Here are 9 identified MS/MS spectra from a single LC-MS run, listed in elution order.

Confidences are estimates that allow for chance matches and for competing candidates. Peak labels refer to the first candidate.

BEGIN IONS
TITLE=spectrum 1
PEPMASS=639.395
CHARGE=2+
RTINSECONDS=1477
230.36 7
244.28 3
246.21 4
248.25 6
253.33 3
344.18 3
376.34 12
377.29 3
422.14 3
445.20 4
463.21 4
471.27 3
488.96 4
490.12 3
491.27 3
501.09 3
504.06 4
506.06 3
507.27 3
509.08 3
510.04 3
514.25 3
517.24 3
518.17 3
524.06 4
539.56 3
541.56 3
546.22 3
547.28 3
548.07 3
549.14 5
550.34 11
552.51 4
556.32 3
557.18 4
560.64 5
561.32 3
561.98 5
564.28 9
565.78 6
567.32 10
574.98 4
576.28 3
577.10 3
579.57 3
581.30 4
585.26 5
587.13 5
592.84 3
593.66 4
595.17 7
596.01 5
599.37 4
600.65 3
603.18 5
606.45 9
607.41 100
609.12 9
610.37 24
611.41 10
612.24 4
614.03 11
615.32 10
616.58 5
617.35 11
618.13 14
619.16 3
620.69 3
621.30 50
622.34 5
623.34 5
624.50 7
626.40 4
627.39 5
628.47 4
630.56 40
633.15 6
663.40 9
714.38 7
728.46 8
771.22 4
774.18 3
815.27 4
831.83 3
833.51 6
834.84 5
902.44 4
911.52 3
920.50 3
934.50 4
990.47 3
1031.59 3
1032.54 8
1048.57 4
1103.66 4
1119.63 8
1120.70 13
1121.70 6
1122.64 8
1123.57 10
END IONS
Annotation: [(376.34, "y1 +K(+229.16)"), (463.21, "y2 +S"), (550.34, "y3 +S"), (663.40, "y4 +L"), (833.51, "y5 +K(+42.01)"), (934.50, "y6 +T"), (344.18, "b1 +(+229.16)-N"), (615.32, "b3 +TK(+42.01)"), (728.46, "b4 +L"), (902.44, "b6 +SS"), (630.56, "precursor-H2O^2+"), (377.29, "y1 isotope")]
Peptide candidates:
#1 (+229.16)-NTK(+42.01)LSSK(+229.16) (confidence 90%)
Intensity explained: 16%; Bond coverage: 6 of 6; Order taken from the database: none

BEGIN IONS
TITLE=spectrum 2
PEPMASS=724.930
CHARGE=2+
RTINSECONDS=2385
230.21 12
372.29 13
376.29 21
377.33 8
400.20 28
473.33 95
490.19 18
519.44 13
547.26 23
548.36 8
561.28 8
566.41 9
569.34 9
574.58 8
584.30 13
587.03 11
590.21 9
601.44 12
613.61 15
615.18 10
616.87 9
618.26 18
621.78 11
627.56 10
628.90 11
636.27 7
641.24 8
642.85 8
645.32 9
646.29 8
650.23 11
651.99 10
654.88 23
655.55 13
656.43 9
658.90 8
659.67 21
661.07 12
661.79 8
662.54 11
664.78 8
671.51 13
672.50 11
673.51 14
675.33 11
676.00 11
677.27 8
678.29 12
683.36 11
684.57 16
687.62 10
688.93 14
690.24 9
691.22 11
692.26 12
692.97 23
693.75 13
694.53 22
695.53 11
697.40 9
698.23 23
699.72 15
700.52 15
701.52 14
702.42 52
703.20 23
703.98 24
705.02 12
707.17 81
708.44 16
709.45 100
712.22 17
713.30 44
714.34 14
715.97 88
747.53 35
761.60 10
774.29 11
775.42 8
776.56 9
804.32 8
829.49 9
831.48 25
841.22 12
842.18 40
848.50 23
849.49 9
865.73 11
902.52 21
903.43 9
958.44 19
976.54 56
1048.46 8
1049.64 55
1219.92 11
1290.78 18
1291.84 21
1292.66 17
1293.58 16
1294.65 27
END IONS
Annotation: [(376.29, "y1 +K(+229.16)"), (473.33, "y2 +P"), (601.44, "y3 +Q"), (702.42, "y4 +T"), (831.48, "y5 +E"), (902.52, "y6 +A"), (1049.64, "y7 +F"), (400.20, "b1 +(+229.16)-K(+42.01)"), (547.26, "b2 +F"), (618.26, "b3 +A"), (747.53, "b4 +E"), (848.50, "b5 +T"), (976.54, "b6 +Q"), (372.29, "a1"), (519.44, "a2"), (715.97, "precursor-H2O^2+"), (377.33, "y1 isotope"), (548.36, "b2 isotope"), (849.49, "b5 isotope"), (903.43, "y6 isotope")]
Peptide candidates:
#1 (+229.16)-K(+42.01)FAETQPK(+229.16) (confidence 99%)
Intensity explained: 33%; Bond coverage: 7 of 7; Order taken from the database: none

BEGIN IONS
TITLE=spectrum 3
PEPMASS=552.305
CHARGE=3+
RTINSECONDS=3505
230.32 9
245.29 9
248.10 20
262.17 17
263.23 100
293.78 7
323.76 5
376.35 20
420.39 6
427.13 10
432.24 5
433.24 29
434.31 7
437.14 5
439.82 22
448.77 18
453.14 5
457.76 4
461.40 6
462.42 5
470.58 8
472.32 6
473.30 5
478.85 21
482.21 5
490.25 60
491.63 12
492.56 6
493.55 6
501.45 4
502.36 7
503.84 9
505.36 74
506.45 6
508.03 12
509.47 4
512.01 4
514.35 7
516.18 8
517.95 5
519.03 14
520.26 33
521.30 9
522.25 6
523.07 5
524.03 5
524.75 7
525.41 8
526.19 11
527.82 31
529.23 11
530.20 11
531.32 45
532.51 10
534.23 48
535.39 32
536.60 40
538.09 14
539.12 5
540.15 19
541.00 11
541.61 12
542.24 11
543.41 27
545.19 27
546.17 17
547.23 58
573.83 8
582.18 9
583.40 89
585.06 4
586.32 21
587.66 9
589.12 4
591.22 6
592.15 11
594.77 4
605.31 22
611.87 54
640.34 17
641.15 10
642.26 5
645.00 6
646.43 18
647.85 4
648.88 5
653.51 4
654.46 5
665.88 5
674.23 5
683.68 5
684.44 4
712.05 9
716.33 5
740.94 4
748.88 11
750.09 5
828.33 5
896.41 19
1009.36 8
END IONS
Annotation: [(376.35, "y1 +K(+229.16)"), (646.43, "y3 +RN"), (648.88, "y8^2+"), (433.24, "y8^3+"), (896.41, "b5"), (448.77, "b5^2+"), (505.36, "b6^2+ +L"), (439.82, "b5-H2O^2+"), (490.25, "b2 or y2"), (583.40, "y7^2+ or b7^2+")]
Peptide candidates:
#1 (+229.16)-EMYQDLRNK(+229.16) (confidence 90%)
#2 (+229.16)-GFSC(+57.02)GSAIVGGGK(+229.16) (confidence 5%)
The evidence is split between these peptides.
Intensity explained: 24%; Bond coverage: 4 of 8; Order taken from the database: M2-D5, R7-N8

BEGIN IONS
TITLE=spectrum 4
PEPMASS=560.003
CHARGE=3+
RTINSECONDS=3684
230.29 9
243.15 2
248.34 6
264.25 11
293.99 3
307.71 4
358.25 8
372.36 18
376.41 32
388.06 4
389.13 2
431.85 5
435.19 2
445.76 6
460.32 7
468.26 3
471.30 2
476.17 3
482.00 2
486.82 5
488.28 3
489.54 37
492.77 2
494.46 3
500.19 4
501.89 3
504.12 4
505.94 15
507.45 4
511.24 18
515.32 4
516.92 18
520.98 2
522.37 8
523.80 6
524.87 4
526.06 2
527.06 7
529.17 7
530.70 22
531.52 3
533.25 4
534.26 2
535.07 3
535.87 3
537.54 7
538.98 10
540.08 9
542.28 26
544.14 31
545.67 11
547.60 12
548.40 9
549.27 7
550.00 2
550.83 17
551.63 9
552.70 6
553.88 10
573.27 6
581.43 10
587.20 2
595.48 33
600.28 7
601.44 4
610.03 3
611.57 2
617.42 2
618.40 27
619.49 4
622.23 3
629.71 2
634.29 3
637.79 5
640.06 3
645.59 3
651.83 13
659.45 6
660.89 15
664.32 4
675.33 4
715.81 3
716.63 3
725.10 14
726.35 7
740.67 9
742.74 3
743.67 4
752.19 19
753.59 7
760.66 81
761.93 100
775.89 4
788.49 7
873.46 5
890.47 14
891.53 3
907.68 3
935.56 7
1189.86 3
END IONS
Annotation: [(376.41, "y1 +K(+229.16)"), (489.54, "y2 +L"), (618.40, "y3 +E"), (788.49, "y4 +K(+42.01)"), (935.56, "y5 +F"), (372.36, "b4^2+"), (890.47, "b5 +F"), (530.70, "b6^2+ +K(+42.01)"), (595.48, "b7^2+ +E"), (651.83, "b8^2+ +L"), (358.25, "y1-H2O"), (619.49, "y3 isotope"), (891.53, "b5 isotope")]
Peptide candidates:
#1 (+229.16)-VREEFK(+42.01)ELK(+229.16) (confidence 99%)
Intensity explained: 24%; Bond coverage: 5 of 8; Order taken from the database: V1-E4

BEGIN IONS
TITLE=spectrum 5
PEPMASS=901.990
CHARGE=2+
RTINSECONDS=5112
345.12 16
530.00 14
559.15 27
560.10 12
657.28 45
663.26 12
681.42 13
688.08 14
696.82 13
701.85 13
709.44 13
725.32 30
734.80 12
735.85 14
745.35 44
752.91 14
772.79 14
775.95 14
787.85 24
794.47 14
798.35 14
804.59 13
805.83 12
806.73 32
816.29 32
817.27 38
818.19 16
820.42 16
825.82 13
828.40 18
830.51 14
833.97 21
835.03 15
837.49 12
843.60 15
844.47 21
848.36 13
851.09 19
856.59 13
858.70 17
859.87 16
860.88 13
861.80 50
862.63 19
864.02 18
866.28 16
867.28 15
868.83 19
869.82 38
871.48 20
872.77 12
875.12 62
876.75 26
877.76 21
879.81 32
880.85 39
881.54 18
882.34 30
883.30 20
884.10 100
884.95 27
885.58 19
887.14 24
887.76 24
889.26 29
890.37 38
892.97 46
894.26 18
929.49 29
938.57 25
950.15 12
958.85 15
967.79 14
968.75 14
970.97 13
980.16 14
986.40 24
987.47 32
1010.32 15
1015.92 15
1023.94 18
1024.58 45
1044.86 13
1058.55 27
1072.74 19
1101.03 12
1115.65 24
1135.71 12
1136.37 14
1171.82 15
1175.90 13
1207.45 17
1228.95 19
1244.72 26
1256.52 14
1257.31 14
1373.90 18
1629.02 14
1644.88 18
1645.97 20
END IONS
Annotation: [(345.12, "y3 +AVR"), (745.35, "y7"), (816.29, "y8 +A"), (986.40, "y9 +K(+42.01)"), (1115.65, "y10 +E"), (1244.72, "y11 +E"), (559.15, "b3 +(+229.16)-SLE"), (817.27, "b5 +EE"), (987.47, "b6 +K(+42.01)"), (1058.55, "b7 +A"), (798.35, "y8-H2O"), (892.97, "precursor-H2O^2+"), (560.10, "b3 isotope"), (818.19, "b5 isotope")]
Peptide candidates:
#1 (+229.16)-SLEEEK(+42.01)AAVTEAVR (confidence 99%)
Intensity explained: 18%; Bond coverage: 6 of 13; Order taken from the database: S1-E3, A8-E11, A12-R14

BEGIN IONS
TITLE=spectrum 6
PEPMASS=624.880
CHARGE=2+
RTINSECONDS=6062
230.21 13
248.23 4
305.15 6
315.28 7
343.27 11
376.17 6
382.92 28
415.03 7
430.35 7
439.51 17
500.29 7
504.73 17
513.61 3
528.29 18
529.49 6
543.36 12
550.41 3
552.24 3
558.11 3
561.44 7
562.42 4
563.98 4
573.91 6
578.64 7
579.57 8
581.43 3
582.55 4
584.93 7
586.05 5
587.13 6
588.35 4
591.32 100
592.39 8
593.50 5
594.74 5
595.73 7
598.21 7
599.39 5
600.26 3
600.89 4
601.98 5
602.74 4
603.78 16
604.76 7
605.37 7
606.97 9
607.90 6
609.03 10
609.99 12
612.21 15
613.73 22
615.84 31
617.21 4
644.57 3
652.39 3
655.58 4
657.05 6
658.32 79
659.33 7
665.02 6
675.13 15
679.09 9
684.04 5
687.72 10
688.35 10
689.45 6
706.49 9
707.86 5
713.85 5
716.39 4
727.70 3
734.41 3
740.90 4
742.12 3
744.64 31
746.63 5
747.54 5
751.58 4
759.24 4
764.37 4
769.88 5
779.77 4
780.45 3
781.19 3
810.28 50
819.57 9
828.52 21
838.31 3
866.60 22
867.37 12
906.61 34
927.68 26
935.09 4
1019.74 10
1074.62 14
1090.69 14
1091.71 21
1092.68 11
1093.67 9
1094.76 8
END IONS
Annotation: [(591.32, "y4"), (706.49, "y5 +D"), (819.57, "y6 +L"), (906.61, "y7 +S"), (343.27, "b1 +(+229.16)-L"), (430.35, "b2 +S"), (543.36, "b3 +L"), (658.32, "b4 +D"), (828.52, "b5 +K(+42.01)"), (927.68, "b6 +V"), (1074.62, "b7 +F"), (305.15, "y2-NH3"), (688.35, "y5-H2O"), (315.28, "a1"), (615.84, "precursor-H2O^2+"), (592.39, "y4 isotope"), (659.33, "b4 isotope")]
Peptide candidates:
#1 (+229.16)-LSLDK(+42.01)VFR (confidence 99%)
Intensity explained: 36%; Bond coverage: 7 of 7; Order taken from the database: none

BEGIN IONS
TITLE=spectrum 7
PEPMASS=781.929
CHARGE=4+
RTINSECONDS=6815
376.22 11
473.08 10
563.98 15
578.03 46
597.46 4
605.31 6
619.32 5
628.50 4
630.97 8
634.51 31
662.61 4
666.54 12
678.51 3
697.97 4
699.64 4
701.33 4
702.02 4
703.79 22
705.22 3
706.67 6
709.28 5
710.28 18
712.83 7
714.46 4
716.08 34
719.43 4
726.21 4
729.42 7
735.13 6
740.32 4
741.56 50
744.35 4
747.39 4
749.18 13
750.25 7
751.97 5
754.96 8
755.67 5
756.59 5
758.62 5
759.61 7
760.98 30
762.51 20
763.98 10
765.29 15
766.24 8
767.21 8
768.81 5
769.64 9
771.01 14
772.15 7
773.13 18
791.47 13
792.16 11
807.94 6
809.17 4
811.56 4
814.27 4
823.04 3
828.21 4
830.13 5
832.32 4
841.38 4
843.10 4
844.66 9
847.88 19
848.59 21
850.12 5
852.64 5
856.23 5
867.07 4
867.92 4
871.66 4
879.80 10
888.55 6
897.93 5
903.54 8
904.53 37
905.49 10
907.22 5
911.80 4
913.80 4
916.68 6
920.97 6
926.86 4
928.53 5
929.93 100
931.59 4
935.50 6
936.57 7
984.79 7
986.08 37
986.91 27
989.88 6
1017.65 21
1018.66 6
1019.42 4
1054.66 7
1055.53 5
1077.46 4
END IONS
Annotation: [(605.31, "y6"), (903.54, "y9 +AQV"), (630.97, "y10^2+ +K(+229.16)"), (666.54, "y11^2+ +A"), (710.28, "y12^2+ +S"), (791.47, "y13^2+ +Y"), (847.88, "y14^2+ +L"), (929.93, "y15^2+ +Y"), (986.08, "y16^2+ +L"), (619.32, "b3 +(+229.16)-FQN"), (904.53, "b6 +VAD"), (1017.65, "b7 +L"), (578.03, "b8^2+ +H"), (634.51, "b9^2+ +L"), (716.08, "b10^2+ +Y"), (765.29, "b16^3+"), (741.56, "b15^3+ or y18^3+"), (905.49, "b6 isotope"), (1018.66, "b7 isotope")]
Peptide candidates:
#1 (+229.16)-FQNVADLHLYLYSAK(+229.16)AQVSGQSAR (confidence 99%)
Intensity explained: 46%; Bond coverage: 13 of 23; Order taken from the database: F1-N3, V4-D6, Q17-V18, S19-R24

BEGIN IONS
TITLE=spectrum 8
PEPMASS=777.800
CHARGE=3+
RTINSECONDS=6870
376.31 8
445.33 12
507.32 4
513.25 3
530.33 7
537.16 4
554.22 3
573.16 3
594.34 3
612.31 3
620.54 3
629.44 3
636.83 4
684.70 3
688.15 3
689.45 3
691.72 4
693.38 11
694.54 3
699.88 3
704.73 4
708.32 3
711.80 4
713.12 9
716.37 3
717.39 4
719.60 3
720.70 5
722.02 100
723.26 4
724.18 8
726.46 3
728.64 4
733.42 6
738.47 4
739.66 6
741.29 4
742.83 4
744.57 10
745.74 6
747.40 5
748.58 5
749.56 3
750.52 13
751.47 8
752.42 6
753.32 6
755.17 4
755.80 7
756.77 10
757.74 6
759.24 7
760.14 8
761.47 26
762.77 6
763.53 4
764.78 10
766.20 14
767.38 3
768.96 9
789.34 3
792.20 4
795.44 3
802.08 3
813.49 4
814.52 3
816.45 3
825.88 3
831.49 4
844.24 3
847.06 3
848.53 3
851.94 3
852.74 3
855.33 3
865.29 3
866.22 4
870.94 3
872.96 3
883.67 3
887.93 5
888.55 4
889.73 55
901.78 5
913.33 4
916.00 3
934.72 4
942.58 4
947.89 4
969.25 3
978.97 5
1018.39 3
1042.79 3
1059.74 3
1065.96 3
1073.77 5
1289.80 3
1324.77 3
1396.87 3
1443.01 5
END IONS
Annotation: [(376.31, "y1 +K(+229.16)"), (507.32, "y2 +M"), (693.38, "y4 +GE"), (445.33, "y6^2+ +PV"), (1059.74, "y7 +K(+42.01)"), (750.52, "b5"), (1073.77, "b8 +PLI"), (1443.01, "b11 +AQK(+42.01)"), (722.02, "b11^2+"), (713.12, "b11-H2O^2+"), (761.47, "b12-H2O^2+"), (889.73, "y14^2+ or y6"), (694.54, "y4 isotope"), (751.47, "b5 isotope")]
Peptide candidates:
#1 (+229.16)-VPQPVPLIAQK(+42.01)PVGEMK(+229.16) (confidence 99%)
Intensity explained: 41%; Bond coverage: 7 of 16; Order taken from the database: V1-V5, P6-I8, A9-Q10, P12-V13, G14-E15

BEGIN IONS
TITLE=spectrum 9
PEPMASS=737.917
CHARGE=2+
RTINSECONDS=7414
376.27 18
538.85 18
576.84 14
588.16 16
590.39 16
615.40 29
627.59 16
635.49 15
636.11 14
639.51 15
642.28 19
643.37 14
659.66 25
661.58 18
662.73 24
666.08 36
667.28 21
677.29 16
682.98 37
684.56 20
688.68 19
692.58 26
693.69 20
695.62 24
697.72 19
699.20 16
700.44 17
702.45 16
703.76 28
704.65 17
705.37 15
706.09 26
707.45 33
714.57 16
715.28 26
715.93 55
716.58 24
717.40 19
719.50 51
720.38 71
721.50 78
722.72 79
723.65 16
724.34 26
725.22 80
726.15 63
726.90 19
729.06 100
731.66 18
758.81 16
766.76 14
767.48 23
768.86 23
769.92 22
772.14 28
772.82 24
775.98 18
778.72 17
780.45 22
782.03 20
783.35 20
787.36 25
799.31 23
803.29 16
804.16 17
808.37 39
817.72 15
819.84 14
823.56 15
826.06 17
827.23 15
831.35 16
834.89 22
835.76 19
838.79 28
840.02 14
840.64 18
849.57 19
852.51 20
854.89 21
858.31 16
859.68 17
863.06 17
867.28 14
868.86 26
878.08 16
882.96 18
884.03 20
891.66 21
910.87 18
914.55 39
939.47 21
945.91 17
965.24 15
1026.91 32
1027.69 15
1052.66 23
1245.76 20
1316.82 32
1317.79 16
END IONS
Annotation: [(721.50, "b4"), (939.47, "b6 +FA"), (1052.66, "b7 +I"), (590.39, "b3-H2O or y5-NH3"), (729.06, "precursor-H2O^2+")]
Peptide candidates:
#1 (+229.16)-TYNIFAITFR (confidence 90%)
Intensity explained: 10%; Bond coverage: 3 of 9; Order taken from the database: T1-I4, F5-A6, T8-R10

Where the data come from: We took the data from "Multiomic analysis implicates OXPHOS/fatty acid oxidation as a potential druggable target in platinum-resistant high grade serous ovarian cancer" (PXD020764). The analysed material came from Homo sapiens. Digestion protease: trypsin. Instrument: Orbitrap Fusion (fragmentation by CID). Fragment tolerance: 0.5 m/z.